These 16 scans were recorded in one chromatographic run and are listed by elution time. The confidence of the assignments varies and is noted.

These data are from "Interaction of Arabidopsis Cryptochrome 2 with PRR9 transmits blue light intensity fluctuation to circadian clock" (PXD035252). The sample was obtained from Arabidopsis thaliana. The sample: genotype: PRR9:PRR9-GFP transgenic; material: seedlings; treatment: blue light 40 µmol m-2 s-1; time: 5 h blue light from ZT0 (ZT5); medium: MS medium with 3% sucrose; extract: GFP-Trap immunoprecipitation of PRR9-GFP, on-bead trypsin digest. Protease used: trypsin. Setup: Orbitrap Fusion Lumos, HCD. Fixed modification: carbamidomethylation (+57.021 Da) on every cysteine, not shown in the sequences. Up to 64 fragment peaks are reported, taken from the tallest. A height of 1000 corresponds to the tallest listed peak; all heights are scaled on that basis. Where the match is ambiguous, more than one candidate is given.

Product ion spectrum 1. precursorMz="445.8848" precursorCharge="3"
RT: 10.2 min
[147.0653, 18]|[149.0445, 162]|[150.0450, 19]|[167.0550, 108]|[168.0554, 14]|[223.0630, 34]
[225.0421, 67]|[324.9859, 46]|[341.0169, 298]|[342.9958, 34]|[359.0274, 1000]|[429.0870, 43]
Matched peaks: none
Peptide candidates: unknown

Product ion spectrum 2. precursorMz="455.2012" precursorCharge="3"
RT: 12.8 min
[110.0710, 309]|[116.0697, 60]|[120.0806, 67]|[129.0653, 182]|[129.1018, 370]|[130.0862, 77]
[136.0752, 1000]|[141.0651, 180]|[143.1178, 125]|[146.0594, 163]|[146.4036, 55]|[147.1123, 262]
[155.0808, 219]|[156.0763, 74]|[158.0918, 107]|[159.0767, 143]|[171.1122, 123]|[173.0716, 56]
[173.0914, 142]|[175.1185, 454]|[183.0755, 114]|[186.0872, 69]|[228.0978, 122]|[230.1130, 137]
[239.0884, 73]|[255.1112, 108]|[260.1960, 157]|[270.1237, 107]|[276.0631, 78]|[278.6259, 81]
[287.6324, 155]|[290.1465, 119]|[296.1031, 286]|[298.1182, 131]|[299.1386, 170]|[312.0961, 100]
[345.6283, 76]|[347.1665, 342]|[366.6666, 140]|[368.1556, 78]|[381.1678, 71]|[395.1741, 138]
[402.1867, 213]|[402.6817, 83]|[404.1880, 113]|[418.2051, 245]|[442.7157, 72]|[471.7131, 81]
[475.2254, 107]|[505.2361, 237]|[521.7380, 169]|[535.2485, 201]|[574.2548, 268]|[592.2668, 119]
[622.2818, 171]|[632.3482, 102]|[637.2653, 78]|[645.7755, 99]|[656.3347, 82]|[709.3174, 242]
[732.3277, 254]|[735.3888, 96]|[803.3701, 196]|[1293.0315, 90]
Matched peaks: none
Peptide candidates: no peptide assigned

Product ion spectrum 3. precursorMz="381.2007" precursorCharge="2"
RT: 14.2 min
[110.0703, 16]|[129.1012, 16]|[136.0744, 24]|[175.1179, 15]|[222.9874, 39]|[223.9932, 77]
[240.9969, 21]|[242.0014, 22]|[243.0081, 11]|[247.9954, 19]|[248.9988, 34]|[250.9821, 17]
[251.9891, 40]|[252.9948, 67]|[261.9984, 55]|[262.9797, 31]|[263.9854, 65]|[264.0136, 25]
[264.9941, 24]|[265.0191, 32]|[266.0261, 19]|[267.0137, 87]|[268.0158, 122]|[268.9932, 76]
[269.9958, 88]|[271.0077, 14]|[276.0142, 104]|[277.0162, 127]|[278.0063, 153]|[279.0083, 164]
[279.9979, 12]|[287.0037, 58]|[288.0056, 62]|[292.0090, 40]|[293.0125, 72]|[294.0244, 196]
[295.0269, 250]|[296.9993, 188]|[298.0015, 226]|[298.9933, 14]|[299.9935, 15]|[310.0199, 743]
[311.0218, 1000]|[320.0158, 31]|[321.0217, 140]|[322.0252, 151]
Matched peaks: none
Peptide candidates: unknown

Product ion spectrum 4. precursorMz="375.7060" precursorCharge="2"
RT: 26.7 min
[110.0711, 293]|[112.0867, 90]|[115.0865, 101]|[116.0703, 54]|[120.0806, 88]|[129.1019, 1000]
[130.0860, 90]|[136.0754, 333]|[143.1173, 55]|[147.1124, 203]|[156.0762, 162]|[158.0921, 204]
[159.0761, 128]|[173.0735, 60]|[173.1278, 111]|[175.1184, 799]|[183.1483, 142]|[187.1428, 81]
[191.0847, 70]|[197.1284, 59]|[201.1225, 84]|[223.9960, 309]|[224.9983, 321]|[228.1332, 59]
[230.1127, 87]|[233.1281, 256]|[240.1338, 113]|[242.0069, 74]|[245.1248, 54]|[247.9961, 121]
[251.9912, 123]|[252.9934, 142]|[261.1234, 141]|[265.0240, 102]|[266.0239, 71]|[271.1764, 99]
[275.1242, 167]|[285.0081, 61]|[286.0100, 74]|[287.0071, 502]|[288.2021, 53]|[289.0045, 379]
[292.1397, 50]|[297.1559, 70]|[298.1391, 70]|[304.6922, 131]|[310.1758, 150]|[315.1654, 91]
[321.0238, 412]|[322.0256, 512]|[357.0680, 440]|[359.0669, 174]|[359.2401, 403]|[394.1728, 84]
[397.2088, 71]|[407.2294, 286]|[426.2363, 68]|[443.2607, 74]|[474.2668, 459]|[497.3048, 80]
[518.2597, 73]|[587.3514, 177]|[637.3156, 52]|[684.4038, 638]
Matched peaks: none
Peptide candidates: unidentified

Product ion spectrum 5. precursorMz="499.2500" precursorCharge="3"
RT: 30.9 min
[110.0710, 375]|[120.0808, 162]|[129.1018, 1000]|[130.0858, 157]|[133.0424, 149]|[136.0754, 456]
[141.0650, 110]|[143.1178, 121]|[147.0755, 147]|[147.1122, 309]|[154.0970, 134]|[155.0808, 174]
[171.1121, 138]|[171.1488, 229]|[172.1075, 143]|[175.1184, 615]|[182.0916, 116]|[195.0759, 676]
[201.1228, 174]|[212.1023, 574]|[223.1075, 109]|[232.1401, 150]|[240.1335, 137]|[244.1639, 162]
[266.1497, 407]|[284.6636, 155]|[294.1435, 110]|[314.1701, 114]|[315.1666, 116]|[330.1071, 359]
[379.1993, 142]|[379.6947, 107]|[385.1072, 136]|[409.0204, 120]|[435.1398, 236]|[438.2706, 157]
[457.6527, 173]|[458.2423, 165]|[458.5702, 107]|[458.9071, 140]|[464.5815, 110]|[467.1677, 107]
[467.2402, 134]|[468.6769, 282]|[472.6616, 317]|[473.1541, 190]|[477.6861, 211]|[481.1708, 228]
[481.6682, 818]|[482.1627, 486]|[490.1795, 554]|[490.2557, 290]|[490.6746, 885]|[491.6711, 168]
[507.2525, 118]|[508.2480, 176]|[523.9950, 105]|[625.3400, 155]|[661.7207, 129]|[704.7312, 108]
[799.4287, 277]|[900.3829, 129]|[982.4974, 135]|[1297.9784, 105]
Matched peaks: none
Peptide candidates: unidentified

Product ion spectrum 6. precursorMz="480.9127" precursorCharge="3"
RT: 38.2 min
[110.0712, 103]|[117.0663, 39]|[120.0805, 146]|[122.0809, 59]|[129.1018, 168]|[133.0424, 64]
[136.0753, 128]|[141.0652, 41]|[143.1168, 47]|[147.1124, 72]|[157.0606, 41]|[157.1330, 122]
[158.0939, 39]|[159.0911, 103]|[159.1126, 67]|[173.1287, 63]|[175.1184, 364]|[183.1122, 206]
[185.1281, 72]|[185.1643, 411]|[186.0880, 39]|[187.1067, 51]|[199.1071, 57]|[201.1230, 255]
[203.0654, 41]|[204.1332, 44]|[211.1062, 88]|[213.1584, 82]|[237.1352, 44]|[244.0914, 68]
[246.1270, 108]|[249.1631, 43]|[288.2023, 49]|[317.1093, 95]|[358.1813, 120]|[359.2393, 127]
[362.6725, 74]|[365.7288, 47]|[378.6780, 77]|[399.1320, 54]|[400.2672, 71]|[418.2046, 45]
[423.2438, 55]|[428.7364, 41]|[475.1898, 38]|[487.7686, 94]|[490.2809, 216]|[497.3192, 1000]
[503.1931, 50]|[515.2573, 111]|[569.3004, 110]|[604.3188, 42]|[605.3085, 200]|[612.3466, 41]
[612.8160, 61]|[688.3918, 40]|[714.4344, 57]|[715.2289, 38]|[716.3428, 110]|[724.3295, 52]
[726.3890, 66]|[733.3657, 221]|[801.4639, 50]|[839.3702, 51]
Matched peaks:
mz,ion
175.1184,y1 +R
400.2672,y3 +PK
497.3192,y4 +P
249.1631,y4²⁺
612.3466,y5 +D
726.3890,y6 +N
213.1584,b2 +IV
158.0939,y1-NH3
185.1643,a2
317.1093,int(SDN)
159.0911,immonium W
Peptide candidates: {"IVSDNWNDPPKR": "90%"}

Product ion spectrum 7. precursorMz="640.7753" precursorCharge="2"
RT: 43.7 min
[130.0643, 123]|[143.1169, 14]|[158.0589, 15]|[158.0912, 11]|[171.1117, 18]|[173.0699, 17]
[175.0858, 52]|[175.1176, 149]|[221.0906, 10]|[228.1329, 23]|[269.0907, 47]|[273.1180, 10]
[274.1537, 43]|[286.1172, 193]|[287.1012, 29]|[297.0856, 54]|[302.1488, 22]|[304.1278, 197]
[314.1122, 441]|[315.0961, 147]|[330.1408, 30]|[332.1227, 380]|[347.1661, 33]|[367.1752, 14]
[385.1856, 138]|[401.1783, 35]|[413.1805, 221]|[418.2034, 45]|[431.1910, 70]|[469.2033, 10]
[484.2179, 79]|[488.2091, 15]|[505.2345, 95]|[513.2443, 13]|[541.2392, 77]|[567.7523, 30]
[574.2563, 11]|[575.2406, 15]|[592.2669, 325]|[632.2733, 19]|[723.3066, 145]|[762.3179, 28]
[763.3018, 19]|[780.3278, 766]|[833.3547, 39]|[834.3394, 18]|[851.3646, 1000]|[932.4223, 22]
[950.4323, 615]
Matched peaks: none
Peptide candidates: none found

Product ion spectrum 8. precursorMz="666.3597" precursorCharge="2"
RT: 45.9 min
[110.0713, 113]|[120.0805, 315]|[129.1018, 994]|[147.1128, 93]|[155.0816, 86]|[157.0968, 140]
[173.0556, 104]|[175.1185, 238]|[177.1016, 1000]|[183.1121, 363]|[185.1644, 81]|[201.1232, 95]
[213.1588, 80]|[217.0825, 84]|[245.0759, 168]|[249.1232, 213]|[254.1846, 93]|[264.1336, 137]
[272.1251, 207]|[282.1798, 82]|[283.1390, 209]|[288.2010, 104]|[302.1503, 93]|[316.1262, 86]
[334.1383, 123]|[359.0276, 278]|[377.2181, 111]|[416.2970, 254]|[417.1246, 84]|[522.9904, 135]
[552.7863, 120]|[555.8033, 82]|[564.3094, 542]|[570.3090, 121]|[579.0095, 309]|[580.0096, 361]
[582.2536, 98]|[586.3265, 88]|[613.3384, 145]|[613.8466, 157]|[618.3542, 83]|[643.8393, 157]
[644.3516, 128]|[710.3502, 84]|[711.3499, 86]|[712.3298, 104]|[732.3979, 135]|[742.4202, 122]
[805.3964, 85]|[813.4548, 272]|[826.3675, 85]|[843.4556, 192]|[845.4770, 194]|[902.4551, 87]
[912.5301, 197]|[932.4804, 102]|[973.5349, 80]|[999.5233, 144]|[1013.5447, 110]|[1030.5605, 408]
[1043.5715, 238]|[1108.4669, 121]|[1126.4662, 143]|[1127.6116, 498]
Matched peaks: none
Peptide candidates: no peptide assigned

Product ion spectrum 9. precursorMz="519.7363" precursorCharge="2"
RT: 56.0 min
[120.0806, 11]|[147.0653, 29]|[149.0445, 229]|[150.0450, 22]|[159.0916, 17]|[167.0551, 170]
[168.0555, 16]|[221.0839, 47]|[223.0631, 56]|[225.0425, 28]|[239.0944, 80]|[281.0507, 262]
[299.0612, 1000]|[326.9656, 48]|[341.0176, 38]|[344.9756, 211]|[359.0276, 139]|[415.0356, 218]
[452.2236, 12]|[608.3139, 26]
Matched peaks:
mz,ion
452.2236,y3 +NYR
608.3139,y5 +GV
159.0916,immonium W
Peptide candidates: {"EDWGVNYR": "65%"}

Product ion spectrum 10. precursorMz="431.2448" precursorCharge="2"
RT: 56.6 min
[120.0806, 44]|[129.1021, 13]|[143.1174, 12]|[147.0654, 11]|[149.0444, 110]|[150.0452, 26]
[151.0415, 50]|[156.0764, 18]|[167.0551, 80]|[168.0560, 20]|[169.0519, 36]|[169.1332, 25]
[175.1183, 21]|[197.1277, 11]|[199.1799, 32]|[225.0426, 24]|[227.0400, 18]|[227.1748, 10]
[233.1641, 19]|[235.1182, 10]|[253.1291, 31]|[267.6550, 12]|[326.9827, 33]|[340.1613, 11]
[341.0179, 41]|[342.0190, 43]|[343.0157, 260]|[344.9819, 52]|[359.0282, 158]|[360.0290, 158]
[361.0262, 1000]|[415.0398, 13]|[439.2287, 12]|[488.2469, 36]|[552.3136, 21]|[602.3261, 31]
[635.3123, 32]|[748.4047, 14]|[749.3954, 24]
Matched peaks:
mz,ion
175.1183,y1 +R
488.2469,y4 +PSE
635.3123,y5 +F
227.1748,b2 +IL
199.1799,a2
120.0806,immonium F
Peptide candidates: {"ILFPSER": "70%"}

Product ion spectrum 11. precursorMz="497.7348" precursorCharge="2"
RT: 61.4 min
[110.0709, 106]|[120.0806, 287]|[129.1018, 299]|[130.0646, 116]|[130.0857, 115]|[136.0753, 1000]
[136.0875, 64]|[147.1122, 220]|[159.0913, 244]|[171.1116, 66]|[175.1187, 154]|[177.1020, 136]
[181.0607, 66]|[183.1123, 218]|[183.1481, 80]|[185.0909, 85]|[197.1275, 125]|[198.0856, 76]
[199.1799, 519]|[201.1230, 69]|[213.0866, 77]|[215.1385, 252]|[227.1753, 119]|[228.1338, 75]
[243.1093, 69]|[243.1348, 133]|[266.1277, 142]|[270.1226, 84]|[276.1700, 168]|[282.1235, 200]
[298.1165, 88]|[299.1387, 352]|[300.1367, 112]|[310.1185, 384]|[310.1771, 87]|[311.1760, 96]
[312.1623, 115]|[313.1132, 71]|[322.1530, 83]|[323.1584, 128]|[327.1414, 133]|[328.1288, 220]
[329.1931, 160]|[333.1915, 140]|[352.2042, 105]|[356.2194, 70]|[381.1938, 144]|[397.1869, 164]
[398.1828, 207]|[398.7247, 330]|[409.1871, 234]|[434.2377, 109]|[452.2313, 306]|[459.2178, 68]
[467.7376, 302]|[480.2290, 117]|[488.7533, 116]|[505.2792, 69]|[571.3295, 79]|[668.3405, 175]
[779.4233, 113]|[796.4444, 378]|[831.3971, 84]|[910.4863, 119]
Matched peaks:
mz,ion
147.1122,y1 +K
333.1915,y2 +W
434.2377,y3 +T
505.2792,y4 +A
668.3405,y5 +Y
831.3971,y6 +Y
129.1018,y1-H2O
130.0857,y1-NH3
299.1387,a2
136.0753,immonium Y
159.0913,immonium W
Peptide candidates: {"YYYATWK": "95%"}
Probable co-eluting peptide: LIEILNPQNKPGR [z=3] - y1 175.1187, b2 227.1753, y3 329.1931, b3 356.2194, y5 571.3295, y7 796.4444, y8 910.4863

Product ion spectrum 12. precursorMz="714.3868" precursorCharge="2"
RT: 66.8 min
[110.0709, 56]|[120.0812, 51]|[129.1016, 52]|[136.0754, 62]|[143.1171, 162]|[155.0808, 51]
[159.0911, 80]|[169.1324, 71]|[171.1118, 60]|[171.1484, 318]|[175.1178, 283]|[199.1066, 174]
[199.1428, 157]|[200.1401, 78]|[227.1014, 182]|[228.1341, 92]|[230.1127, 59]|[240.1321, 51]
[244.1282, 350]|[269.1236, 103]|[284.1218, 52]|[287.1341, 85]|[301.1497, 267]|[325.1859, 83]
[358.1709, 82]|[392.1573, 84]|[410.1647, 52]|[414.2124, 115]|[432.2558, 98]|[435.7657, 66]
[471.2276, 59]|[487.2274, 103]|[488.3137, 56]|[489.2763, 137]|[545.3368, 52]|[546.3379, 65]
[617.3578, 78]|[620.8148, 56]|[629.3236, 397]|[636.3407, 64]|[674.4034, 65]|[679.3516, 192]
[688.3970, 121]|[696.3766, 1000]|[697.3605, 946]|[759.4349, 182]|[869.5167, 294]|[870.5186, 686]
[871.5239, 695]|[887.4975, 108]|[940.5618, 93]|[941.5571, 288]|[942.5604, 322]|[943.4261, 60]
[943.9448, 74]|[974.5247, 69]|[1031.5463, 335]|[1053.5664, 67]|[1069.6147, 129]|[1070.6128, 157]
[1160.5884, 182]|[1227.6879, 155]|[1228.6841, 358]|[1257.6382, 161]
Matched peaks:
mz,ion
175.1178,y1 +R
488.3137,y4 +ITV
617.3578,y5 +E
696.3766,b6
679.3516,b6-NH3
110.0709,immonium H
120.0812,immonium F
Peptide candidates: {"QALHVFDEITVR": "45%"}
Probable co-eluting peptide: AVPEGSQAAESLLR [z=2] - b2 171.1118, y6 688.3970, y7 759.4349, y9 974.5247, y10 1031.5463, y11 1160.5884, y12 1257.6382

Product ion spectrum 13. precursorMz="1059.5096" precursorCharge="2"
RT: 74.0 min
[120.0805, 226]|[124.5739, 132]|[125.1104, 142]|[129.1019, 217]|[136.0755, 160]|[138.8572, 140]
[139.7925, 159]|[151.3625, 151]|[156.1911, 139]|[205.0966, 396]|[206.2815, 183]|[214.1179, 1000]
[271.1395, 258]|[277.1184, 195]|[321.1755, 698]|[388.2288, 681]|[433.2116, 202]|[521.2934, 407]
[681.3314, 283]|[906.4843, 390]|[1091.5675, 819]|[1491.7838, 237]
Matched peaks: none
Peptide candidates: unassigned

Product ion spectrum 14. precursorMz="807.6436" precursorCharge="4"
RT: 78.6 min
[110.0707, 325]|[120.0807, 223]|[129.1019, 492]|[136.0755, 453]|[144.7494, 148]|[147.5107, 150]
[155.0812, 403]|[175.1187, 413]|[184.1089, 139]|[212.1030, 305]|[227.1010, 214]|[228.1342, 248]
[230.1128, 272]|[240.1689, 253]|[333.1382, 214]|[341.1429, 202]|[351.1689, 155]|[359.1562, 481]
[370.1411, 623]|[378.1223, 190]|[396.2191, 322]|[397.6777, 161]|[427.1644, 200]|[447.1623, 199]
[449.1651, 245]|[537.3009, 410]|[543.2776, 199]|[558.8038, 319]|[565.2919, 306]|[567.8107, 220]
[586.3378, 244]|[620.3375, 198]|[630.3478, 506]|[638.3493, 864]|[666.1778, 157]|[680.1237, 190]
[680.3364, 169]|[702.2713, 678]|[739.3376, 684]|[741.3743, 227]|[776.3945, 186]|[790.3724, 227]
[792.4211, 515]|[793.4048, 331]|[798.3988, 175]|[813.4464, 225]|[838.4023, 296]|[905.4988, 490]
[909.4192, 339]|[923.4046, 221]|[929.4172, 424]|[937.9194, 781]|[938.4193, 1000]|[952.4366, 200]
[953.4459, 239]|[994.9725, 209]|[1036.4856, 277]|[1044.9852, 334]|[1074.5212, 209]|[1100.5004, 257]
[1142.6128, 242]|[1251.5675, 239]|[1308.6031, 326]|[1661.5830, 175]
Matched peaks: none
Peptide candidates: unassigned

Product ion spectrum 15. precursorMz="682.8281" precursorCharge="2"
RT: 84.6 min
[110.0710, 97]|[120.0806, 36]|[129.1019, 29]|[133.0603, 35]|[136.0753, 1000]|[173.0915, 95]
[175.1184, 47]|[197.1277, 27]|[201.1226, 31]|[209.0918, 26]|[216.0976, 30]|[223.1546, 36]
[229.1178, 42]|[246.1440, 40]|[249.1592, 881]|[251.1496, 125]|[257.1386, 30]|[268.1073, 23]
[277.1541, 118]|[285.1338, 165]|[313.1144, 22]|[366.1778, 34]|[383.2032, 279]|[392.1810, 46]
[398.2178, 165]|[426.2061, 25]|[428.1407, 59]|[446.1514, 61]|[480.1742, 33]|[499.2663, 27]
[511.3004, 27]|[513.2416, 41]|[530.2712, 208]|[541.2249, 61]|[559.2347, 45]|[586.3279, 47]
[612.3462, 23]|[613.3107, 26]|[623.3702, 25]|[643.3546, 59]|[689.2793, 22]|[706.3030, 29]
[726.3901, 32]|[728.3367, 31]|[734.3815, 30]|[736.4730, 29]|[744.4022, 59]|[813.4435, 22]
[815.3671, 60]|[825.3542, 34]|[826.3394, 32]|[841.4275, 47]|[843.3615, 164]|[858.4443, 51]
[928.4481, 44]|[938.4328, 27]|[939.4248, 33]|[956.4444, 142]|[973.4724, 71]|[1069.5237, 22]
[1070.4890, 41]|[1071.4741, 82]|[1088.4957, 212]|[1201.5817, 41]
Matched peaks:
mz,ion
175.1184,y1 +R
973.4724,y9
1088.4957,y10 +D
1201.5817,y11 +L
277.1541,b2 +YL
392.1810,b3 +D
956.4444,y9-NH3
1070.4890,y10-H2O
1071.4741,y10-NH3
249.1592,a2
201.1226,int(LD-CO)
229.1178,int(LD)
120.0806,immonium F
136.0753,immonium Y
Peptide candidates: {"YLDGPDPGFVER": "80%"}

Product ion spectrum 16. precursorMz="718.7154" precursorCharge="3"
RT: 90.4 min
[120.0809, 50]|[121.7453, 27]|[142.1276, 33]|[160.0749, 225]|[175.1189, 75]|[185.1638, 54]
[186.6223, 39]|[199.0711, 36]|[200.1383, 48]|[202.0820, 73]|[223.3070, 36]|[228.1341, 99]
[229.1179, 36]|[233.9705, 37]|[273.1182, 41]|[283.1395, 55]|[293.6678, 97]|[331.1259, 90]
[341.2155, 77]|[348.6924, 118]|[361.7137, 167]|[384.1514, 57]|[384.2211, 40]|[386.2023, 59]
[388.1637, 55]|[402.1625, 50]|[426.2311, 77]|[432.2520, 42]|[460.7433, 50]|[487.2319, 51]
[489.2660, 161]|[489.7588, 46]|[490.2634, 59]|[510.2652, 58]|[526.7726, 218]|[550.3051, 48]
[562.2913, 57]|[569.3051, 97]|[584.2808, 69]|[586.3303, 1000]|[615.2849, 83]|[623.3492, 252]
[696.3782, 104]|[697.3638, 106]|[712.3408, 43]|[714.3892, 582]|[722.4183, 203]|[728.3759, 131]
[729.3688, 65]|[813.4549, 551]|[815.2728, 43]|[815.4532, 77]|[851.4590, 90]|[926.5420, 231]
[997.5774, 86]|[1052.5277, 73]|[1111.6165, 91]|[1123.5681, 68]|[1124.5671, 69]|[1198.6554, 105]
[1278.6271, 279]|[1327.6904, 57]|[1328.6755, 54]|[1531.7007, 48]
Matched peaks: none
Peptide candidates: not identified